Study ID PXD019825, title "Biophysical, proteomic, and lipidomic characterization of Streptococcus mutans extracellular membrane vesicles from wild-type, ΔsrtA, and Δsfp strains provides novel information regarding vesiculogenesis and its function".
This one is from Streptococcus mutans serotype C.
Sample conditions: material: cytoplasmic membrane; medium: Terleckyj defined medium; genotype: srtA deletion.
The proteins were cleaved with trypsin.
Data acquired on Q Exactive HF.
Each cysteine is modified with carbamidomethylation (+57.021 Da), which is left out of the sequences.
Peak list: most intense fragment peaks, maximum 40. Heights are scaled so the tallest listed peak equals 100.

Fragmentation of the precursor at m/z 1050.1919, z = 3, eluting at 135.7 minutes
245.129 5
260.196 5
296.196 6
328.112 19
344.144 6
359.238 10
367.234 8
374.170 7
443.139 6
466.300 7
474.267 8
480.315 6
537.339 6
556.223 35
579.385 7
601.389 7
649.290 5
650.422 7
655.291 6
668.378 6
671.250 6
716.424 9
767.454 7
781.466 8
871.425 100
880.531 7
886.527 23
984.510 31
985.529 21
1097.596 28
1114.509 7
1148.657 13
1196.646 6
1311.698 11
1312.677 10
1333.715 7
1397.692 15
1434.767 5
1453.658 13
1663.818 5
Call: LGIPVVAMVDTN[+0.9840]ADPDDIDVIIPANDDAIR
Estimated probability: 80%
Runners-up: anything else, probability 20%
Matched peaks: 871.425 is y8, 556.223 is int(PDDID), 984.510 is y9, 1097.596 is y10, 328.112 is int(DPD), 1397.692 is b14, 1311.698 is y12, 359.238 is y3, 367.234 is int(GIPV), 781.466 is b8, 474.267 is y4, 880.531 is b9, 579.385 is b6, 650.422 is b7, 344.144 is int(DDI), 480.315 is b5, 1196.646 is y11, 655.291 is int(PDDIDV), 443.139 is int(DPDD), 296.196 is int(PVV)